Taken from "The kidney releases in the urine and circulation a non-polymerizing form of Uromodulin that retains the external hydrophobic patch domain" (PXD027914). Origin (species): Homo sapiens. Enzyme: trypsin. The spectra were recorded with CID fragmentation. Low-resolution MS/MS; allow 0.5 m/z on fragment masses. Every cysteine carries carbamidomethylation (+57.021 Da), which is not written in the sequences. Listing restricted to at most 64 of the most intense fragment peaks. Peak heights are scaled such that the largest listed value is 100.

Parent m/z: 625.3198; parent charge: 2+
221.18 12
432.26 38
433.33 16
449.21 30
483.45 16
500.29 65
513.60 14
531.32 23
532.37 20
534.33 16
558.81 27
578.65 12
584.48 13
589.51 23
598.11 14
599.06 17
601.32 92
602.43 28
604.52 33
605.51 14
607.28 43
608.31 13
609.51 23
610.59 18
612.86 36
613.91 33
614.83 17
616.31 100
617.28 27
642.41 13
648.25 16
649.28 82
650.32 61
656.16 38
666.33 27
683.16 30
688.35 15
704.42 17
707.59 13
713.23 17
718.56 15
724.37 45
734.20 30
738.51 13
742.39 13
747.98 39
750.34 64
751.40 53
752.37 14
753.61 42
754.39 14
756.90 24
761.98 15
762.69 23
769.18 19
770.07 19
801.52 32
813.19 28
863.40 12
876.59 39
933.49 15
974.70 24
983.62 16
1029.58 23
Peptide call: AFPALTSLDLSD
Reliability: 99%
Other possibilities: -
Modified residues: none; Chemical formula: C56H88N12O20; Mass error: +1.0 ppm; Bonds covered: 6 of 11; Observed mass: 1248.625 Da
Peaks accounted for: [(221.18, "y2+"), (449.21, "y4+"), (500.29, "b5+"), (601.32, "b6+"), (602.43, "b6+ isotope"), (616.31, "prec-H2O++"), (649.28, "y6+"), (688.35, "b7+"), (750.34, "y7+"), (801.52, "b8+"), (863.40, "y8+"), (1029.58, "b10+")]